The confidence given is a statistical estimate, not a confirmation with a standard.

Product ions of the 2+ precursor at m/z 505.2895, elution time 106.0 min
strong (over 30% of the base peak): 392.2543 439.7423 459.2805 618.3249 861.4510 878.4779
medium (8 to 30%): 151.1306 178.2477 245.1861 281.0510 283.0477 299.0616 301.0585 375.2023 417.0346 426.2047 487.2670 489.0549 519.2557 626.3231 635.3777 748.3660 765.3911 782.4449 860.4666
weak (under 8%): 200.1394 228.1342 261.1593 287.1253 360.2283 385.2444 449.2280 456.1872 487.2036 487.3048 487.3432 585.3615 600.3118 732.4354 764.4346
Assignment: NLFGSVFLI (99%)
Molecular formula: C50H76N10O12; Bond coverage: 6 of 8; Measured neutral mass: 1008.564 Da; Order not fixed by the main ion series: N1-L2, G4-S5
Annotation:
200.14  a2
228.13  b2
245.19  y2
261.16  int. LF
360.23  int. VFL
375.20  b3
392.25  y3
519.26  b5
600.31  b6-18
618.32  b6
635.38  y6
748.37  b7-17
764.43  y7-18
765.39  b7
782.44  y7
860.47  b8-18
861.45  b8-17
878.48  b8

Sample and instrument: The sample comes from Homo sapiens. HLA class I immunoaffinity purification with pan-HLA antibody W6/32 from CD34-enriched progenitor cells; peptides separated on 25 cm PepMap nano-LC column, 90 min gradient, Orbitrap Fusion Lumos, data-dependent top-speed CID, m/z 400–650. Sample conditions: material: CD34-enriched hematopoietic progenitor cells from mobilized blood; clinical group: benign (no hematological malignancy); extract: HLA class I peptides (W6/32 immunoaffinity); method: nano-LC-MS/MS, Orbitrap Fusion Lumos, CID, positive. Enzyme field: none; sample not digested. Fragmentation was done with CID.